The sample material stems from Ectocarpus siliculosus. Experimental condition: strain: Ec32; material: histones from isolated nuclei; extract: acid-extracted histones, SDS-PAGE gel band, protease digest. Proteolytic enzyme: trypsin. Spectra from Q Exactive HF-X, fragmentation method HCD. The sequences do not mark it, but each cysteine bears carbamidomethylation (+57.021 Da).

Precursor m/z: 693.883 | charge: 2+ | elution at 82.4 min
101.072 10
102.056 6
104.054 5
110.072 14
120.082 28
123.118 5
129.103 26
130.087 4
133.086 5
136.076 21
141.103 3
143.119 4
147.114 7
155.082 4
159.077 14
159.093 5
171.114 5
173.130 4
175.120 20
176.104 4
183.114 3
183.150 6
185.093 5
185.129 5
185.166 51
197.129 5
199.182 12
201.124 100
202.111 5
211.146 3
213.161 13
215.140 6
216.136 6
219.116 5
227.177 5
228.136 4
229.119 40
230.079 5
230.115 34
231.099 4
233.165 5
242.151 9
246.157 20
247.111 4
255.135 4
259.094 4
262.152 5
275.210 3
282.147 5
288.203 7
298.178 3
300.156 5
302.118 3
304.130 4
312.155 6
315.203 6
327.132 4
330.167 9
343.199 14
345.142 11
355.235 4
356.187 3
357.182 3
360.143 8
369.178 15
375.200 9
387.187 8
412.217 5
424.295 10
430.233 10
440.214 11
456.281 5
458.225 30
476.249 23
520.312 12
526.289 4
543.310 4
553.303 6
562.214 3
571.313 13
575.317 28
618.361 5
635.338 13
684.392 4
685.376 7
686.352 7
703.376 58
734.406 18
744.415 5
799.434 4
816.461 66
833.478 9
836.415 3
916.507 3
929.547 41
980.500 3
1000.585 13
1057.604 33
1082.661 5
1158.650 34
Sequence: DITGALLQVTEAR (secure)
Modified residues: none | Bonds covered: 11 of 12 | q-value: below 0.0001 | Protein match: Uncharacterized protein (Esi_0094_0056, D7G915) | Location: 424-436 | Order taken from the database: D1-I2
Annotated peaks:
  101.072 Imm-Q
  102.056 Imm-E
  159.077 int. TG
  175.120 y1
  185.129 int. AL
  197.129 int. IT-H2O
  199.182 int. LL-CO
  201.124 a2
  215.140 int. IT
  227.177 int. LL
  228.136 int. QV
  229.119 b2
  230.115 int. TGA
  231.099 int. TE
  242.151 int. LQ
  246.157 y2
  312.155 b3-H2O
  330.167 b3
  343.199 int. ITGA
  355.235 int. LLQ
  369.178 b4-H2O
  375.200 y3
  387.187 b4
  430.233 a5
  440.214 b5-H2O
  458.225 b5
  476.249 y4
  553.303 b6-H2O
  571.313 b6
  575.317 y5
  684.392 b7
  685.376 precursor-NH3^2
  686.352 y6-NH3
  703.376 y6
  799.434 y7-NH3
  816.461 y7
  929.547 y8
  1000.585 y9
  1057.604 y10
  1158.650 y11
Looks chimeric with: VINDNFGIKEALMTTVHAMTATQM(ox)VVDGTSKK, charge 5, m/z 694.15; its peaks: y1 147.114, b2 213.161, y2 275.210, y5 520.312, y6 635.338, y7 734.406, y8 833.478